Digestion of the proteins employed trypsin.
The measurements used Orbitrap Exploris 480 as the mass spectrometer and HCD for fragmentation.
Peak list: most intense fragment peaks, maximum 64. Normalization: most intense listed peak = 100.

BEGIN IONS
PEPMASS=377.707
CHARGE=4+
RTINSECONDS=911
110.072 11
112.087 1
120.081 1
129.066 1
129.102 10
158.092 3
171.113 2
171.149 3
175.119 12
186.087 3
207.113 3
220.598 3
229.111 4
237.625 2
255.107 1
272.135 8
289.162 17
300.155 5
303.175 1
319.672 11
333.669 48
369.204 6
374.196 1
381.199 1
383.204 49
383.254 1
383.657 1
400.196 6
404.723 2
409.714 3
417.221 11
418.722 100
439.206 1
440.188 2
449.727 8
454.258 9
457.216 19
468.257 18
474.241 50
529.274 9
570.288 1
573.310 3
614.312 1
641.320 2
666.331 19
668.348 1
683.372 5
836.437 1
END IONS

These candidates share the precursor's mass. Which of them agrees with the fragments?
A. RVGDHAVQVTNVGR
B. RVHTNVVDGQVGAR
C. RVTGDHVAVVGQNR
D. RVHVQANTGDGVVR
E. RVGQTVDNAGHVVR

C - RVTGDHVAVVGQNR.

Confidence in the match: 0.99
Fragment assignments: Imm-H = 110.072 | Imm-R-NH3 = 112.087 | b2-NH3++ = 120.081 | y1-NH3 = 158.092 | int. VA = 171.113 | y1 = 175.119 | int. GQ = 186.087 | y4-NH3++ = 229.111 | y4++ = 237.625 | y2-NH3 = 272.135 | y2 = 289.162 | b6++ = 333.669 | b7-H2O++ = 374.196 | b7++ = 383.204 | y3-NH3 = 400.196 | b8-H2O++ = 409.714 | y3 = 417.221 | b8++ = 418.722 | y4-NH3 = 457.216 | b9++ = 468.257 | y4 = 474.241 | b5 = 529.274 | y5 = 573.310 | b6 = 666.331 | b8 = 836.437